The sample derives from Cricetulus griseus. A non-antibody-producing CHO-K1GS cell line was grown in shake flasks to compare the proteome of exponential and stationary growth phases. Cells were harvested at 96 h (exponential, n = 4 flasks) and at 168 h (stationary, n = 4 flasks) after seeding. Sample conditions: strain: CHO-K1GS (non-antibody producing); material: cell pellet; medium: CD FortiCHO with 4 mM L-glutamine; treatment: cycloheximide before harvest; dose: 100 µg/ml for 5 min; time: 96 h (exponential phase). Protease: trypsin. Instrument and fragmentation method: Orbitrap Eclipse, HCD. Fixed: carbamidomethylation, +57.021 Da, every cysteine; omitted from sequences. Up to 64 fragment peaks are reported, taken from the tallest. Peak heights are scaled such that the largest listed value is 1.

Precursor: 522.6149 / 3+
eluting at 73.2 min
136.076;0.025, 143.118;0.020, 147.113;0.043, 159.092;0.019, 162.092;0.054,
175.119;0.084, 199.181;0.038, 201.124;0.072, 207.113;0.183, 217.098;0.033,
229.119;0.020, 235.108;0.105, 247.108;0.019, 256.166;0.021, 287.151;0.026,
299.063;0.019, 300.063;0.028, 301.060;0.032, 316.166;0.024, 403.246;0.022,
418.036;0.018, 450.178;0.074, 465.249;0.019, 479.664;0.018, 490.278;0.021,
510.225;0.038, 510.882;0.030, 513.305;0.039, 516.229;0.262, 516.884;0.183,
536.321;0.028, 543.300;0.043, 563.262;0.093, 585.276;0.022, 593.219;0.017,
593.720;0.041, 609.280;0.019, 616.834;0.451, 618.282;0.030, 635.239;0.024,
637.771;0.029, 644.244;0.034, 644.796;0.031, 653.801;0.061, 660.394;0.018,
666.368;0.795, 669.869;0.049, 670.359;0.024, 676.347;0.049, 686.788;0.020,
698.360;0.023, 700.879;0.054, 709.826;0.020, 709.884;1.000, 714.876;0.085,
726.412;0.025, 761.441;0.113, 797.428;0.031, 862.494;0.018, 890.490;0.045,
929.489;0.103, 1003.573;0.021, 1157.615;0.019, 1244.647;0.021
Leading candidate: FSVFRPGVLLCDR (99%)
Chemical formula: C71H112N20O18S
Calculated monoisotopic mass: 1564.8184 Da
Error: +2.8 ppm
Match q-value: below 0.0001
Precursor neutral mass: 1564.823 Da
Peak labels:
136.076;0.025 "?", 143.118;0.020 "?", 147.113;0.043 "?", 159.092;0.019 "?", 162.092;0.054 "?",
175.119;0.084 "y(1)", 199.181;0.038 "?", 201.124;0.072 "?", 207.113;0.183 "a(2)", 217.098;0.033 "b(2)-H2O",
229.119;0.020 "?", 235.108;0.105 "b(2)", 247.108;0.019 "?", 256.166;0.021 "?", 287.151;0.026 "?",
299.063;0.019 "?", 300.063;0.028 "?", 301.060;0.032 "?", 316.166;0.024 "b(3)-H2O", 403.246;0.022 "int. VFR",
418.036;0.018 "?", 450.178;0.074 "y(3)", 465.249;0.019 "y(8)²⁺", 479.664;0.018 "?", 490.278;0.021 "int. SVFR",
510.225;0.038 "?", 510.882;0.030 "?", 513.305;0.039 "?", 516.229;0.262 "?", 516.884;0.183 "?",
536.321;0.028 "?", 543.300;0.043 "y(9)²⁺", 563.262;0.093 "y(4)", 585.276;0.022 "?", 593.219;0.017 "?",
593.720;0.041 "?", 609.280;0.019 "?", 616.834;0.451 "y(10)²⁺", 618.282;0.030 "?", 635.239;0.024 "?",
637.771;0.029 "?", 644.244;0.034 "?", 644.796;0.031 "?", 653.801;0.061 "?", 660.394;0.018 "?",
666.368;0.795 "y(11)²⁺", 669.869;0.049 "?", 670.359;0.024 "?", 676.347;0.049 "y(5)", 686.788;0.020 "?",
698.360;0.023 "?", 700.879;0.054 "y(12)-H2O²⁺", 709.826;0.020 "?", 709.884;1.000 "y(12)²⁺", 714.876;0.085 "?",
726.412;0.025 "?", 761.441;0.113 "?", 797.428;0.031 "?", 862.494;0.018 "a(8)", 890.490;0.045 "b(8)",
929.489;0.103 "y(8)", 1003.573;0.021 "b(9)", 1157.615;0.019 "?", 1244.647;0.021 "?"